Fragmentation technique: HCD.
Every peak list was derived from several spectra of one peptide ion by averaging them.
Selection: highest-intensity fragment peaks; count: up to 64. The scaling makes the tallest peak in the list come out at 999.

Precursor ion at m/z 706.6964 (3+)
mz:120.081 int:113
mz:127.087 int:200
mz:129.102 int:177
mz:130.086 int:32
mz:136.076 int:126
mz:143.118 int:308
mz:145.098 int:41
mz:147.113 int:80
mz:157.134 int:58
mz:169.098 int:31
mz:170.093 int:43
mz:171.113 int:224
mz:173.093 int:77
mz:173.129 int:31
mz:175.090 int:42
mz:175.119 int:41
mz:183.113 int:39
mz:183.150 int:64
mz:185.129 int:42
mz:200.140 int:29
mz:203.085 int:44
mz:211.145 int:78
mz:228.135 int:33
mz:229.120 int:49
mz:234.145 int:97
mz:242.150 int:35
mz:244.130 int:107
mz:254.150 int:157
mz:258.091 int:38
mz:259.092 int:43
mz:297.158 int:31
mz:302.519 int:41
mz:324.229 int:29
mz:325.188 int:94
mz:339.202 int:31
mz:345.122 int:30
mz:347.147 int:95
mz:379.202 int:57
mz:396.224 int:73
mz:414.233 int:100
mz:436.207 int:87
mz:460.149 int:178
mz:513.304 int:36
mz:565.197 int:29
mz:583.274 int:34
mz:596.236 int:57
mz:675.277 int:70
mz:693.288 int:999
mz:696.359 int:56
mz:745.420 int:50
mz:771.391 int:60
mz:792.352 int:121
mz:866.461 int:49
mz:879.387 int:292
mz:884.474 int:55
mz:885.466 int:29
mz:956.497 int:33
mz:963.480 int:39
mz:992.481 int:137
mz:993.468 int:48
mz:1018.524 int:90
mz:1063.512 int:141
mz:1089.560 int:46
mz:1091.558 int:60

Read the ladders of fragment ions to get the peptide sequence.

The precursor at m/z 706.6964, charge 3+, has a neutral mass of 2117.067 Da.

Here is the y series, read from the C-terminus and starting from water plus a proton (19.018):
y1 147.113: +128.095 = K
y2 234.145: +87.032 = S
y4 436.207: +202.062 = a gap that fits A + M, or C + V, or D + S (order open)
y ion 596.236: +160.029 = a gap that fits C + G (order open)
y ion 693.288: +97.052 = P
y ion 792.352: +99.064 = V
y ion 879.387: +87.035 = S
y ion 992.481: +113.094 = L/I
y ion 1063.512: +71.031 = A
Delta (MH+ - last y): 1054.56 = a gap, not read here

The b ladder begins at 1.007 (a proton) and is read from the N-terminus:
b2 171.113: +170.106 = a gap that fits A + V, or G + L/I (order open)
b ion 414.233: +243.120 = a gap that fits D + K, or G + W, or R + S (order open)
b ion 513.304: +99.071 = V
b ion 771.391: +258.087 = perhaps E + E
b ion 884.474: +113.083 = L/I

Between the cleavages of b 884.474 and y 1063.512, by the precursor mass: 171.10 = K(+43.01)

These singly charged ions give only part of the sequence: [gap 170.106][gap 243.120]V[gap 258.087]LK[+43.0058]ALSVP[gap 160.029][gap 202.062]SK. L is written for L/I.

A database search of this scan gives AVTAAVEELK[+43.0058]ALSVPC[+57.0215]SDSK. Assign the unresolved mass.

170.106 = AV (calculated 170.106)
243.120 = TAA (calculated 243.122)
258.087 = EE (calculated 258.085)
160.029 = C[+57.0215] (calculated 160.031)
202.062 = SD (calculated 202.059)
Its calculated mass is 2117.067 Da, and the precursor gives 2117.067.

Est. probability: 0.99
Fragment annotation: 129.10 = y1-H2O, 130.09 = y1-NH3, 143.12 = a2, 145.10 = internal TA-CO, 147.11 = y1, 157.13 = internal AL-CO, 171.11 = b2, 173.09 = internal TA, 175.09 = y3^2+, 185.13 = internal AL, 229.12 = internal VE, 234.15 = y2, 242.15 = internal AAV, 244.13 = internal TAA, 254.15 = b3-H2O, 258.09 = internal PC[+57.0215], 259.09 = internal EE, 325.19 = b4-H2O, 345.12 = internal PC[+57.0215]S, 347.15 = y6^2+, 396.22 = b5-H2O, 414.23 = b5, 436.21 = y4, 460.15 = internal PC[+57.0215]SD, 513.30 = b6, 596.24 = y5, 675.28 = y6-H2O, 693.29 = y6, 771.39 = b8, 792.35 = y7, 866.46 = b9-H2O, 879.39 = y8, 884.47 = b9, 885.47 = b17^2+, 992.48 = y9, 993.47 = y9 M+1, 1063.51 = y10